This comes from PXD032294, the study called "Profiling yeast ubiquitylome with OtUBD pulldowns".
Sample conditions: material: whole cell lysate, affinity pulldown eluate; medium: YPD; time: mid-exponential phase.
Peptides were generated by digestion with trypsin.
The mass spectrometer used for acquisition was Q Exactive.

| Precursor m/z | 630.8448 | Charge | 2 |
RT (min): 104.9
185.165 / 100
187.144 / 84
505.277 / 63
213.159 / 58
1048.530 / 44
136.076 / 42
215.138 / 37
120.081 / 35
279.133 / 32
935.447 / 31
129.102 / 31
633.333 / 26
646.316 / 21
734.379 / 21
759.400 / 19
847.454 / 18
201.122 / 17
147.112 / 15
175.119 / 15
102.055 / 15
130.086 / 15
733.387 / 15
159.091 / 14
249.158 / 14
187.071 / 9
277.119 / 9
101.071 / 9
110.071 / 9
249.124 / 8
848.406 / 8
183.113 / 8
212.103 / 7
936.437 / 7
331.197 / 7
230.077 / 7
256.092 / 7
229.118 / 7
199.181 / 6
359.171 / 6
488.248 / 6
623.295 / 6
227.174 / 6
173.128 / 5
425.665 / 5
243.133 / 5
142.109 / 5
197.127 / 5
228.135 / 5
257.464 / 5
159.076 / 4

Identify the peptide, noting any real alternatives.
VILSDVEPNFK - 0.99

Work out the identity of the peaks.
102.06,immonium E
120.08,immonium F
129.10,y1-H2O
130.09,y1-NH3
147.11,y1
173.13,internal-LS-CO
183.11,internal-LS-H2O
185.17,a2
199.18,internal-IL-CO
201.12,internal-LS
212.10,internal-PN
213.16,b2
227.17,internal-IL
229.12,internal-VE
359.17,internal-PNF
488.25,y4-NH3
505.28,y4
733.39,y6
848.41,y7
935.45,y8
1048.53,y9

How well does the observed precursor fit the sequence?
Expected m/z 630.8454; deviation -0.9 ppm.

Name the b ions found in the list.
b2.

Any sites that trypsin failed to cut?
None were missed.

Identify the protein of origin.
F-box protein SKP2 (SKP2, P42843), residues 239 to 249.